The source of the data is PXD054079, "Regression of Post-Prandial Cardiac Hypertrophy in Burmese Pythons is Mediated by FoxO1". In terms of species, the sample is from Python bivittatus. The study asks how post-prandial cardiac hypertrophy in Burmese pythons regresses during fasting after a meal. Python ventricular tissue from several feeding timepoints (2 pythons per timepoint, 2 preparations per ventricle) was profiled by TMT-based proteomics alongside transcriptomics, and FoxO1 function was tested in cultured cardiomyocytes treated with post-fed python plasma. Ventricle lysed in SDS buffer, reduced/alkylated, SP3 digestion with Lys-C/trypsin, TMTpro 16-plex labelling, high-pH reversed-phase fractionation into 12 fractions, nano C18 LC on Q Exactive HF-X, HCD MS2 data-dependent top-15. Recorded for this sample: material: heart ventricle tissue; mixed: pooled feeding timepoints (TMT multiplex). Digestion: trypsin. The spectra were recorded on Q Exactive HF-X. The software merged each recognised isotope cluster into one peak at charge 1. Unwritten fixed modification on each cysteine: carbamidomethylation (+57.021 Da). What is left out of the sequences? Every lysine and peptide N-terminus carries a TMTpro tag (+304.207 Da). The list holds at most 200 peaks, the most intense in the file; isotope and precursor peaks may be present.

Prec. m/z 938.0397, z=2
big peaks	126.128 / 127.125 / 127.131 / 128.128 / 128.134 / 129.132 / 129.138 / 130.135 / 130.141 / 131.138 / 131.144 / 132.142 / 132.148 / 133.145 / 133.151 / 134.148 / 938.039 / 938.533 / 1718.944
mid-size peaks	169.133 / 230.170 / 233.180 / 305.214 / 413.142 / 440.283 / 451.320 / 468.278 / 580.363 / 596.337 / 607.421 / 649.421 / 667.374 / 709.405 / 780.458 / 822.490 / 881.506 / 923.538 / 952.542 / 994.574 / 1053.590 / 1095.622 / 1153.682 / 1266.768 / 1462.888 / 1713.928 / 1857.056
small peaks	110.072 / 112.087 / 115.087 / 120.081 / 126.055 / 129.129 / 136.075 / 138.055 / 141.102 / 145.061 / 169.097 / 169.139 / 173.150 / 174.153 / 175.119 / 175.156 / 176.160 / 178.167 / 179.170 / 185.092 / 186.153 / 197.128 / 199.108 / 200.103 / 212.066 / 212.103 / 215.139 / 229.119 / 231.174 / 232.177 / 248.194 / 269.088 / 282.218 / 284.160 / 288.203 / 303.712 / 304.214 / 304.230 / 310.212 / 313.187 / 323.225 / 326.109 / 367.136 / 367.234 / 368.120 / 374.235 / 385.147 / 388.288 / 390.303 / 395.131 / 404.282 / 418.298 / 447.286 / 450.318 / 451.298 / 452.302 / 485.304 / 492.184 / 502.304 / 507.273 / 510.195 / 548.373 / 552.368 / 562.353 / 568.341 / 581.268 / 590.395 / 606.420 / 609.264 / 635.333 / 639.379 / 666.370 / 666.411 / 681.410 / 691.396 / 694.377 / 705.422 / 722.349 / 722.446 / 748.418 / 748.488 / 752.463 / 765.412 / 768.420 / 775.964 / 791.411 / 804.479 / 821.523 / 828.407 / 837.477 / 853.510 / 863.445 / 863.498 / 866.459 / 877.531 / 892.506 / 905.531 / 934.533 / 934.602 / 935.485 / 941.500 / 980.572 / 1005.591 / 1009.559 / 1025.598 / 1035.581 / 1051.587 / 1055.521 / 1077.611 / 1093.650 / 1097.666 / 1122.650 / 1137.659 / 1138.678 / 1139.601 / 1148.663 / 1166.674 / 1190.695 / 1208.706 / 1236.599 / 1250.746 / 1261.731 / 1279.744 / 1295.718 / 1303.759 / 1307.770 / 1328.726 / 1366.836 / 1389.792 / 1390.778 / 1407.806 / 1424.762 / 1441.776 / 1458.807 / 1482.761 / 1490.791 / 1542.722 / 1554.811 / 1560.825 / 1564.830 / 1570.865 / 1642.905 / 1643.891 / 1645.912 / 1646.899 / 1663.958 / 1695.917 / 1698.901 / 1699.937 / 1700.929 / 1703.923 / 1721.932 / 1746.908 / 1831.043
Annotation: 451.320 [y1], 580.363 [y2], 709.405 [y3], 822.490 [y4], 923.538 [y5], 994.574 [y6], 1095.622 [y7], 1208.706 [y8], 1279.744 [y9], 1407.806 [y10], 468.278 [b1], 596.337 [b2], 667.374 [b3], 780.458 [b4], 881.506 [b5], 952.542 [b6], 1053.590 [b7], 1166.674 [b8], 1295.718 [b9], 1424.762 [b10], 562.353 [y2-H2O], 691.396 [y3-H2O], 804.479 [y4-H2O], 905.531 [y5-H2O], 1077.611 [y7-H2O], 1190.695 [y8-H2O], 1261.731 [y9-H2O], 1389.792 [y10-H2O], 1390.778 [y10-NH3], 863.498 [b5-H2O], 934.533 [b6-H2O], 1035.581 [b7-H2O], 1148.663 [b8-H2O], 440.283 [a1], 568.341 [a2], 639.379 [a3], 752.463 [a4], 853.510 [a5], 1025.598 [a7], 1138.678 [a8], 938.039 [precursor++], 197.128 [internal IT-H2O], 200.103 [internal QA], 215.139 [internal IT], 313.187 [internal QAI], 136.075 [imm Y], 305.214 [cleaved tag], 126.128 [tag reporter], 127.125 [tag reporter], 127.131 [tag reporter], 128.128 [tag reporter], 128.134 [tag reporter], 129.129 [tag reporter], 129.132 [tag reporter], 129.138 [tag reporter], 130.135 [tag reporter], 130.141 [tag reporter], 131.138 [tag reporter], 131.144 [tag reporter], 132.142 [tag reporter], 132.148 [tag reporter], 133.145 [tag reporter], 133.151 [tag reporter], 134.148 [tag reporter], 938.533 [precursor++ 13C]
Top candidate: YQAITATLEEK (prob. 99%)
Modifications: only the fixed ones | Formula: C72[13C]14H141N15[15N]4O26 | Calculated monoisotopic mass: 1874.0646 Da | Intensity explained: 78% | Bonds covered: 10 of 10 | Protein: Large ribosomal subunit protein uL13 (RPL13A, A0A9F2QZI8) | Protein positions: 149-159 | Residues the ladder does not order: none